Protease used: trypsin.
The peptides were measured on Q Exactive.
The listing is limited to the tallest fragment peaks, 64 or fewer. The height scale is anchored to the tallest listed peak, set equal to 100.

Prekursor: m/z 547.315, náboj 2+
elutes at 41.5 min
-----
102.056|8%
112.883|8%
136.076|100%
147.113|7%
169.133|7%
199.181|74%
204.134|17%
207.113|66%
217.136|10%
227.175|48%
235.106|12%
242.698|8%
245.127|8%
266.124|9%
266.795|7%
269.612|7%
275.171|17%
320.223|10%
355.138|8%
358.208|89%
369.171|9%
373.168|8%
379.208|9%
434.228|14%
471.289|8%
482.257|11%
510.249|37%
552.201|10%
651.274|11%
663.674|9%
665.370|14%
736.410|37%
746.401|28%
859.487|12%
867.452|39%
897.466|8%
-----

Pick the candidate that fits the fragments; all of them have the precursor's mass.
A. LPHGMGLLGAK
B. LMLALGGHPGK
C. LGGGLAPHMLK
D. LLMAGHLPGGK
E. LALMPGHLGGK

D.

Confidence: 99%
Ions assigned:
ion	m/z
y1	147.113
a2	199.181
y2	204.134
b2	227.175
internal AGH	266.124
y4	358.208
internal AGHL	379.208
y9(2+)	434.228
y5	471.289
y10-NH3(2+)	482.257
y7	665.370
b7	736.410
y9	867.452